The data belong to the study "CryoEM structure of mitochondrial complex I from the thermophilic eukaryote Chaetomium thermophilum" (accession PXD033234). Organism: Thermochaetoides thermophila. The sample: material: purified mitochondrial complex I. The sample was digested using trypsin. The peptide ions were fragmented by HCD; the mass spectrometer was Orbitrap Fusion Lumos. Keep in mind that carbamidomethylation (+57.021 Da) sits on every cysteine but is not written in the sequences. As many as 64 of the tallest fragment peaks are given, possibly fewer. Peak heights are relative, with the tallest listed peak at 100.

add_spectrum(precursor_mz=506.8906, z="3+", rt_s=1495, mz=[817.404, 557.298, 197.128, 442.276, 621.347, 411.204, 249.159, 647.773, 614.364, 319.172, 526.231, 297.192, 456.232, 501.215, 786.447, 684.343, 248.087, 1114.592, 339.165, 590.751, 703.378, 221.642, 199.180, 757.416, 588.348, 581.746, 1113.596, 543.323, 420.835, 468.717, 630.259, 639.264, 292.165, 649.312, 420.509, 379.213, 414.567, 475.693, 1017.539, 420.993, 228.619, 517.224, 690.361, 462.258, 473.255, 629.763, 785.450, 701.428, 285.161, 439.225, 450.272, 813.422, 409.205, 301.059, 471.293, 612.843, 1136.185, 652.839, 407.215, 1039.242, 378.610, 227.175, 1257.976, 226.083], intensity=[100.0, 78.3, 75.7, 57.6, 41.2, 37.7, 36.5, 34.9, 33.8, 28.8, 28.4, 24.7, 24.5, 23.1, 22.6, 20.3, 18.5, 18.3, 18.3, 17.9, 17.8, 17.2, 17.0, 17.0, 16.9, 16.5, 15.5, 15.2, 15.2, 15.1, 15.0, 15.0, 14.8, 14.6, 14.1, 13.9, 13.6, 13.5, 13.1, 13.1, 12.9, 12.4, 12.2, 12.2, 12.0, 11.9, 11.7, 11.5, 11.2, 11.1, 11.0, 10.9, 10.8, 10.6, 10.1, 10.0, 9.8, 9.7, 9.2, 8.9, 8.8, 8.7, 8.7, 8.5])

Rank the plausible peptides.
(-17.03)-QINEDDHDLHSGR [99%]

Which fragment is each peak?
m/z 197.128: a2
m/z 411.204: y7(2+)
m/z 647.773: y11(2+)
m/z 319.172: y3
m/z 526.231: y9(2+)
m/z 456.232: y4
m/z 501.215: precursor-NH3(3+)
m/z 684.343: y6
m/z 339.165: b3
m/z 590.751: y10(2+)
m/z 581.746: y10-H2O(2+)
m/z 468.717: y8(2+)
m/z 639.264: y11-NH3(2+)
m/z 228.619: y4(2+)
m/z 517.224: y9-H2O(2+)
m/z 285.161: y5(2+)

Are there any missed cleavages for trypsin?
No, none.

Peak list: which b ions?
b3.

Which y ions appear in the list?
y3, y4, y5, y6, y7, y8, y9, y10 and y11.

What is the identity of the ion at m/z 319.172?
m/z 319.172 is due to y3, that is, the last 3 residues (SGR), charge 1+.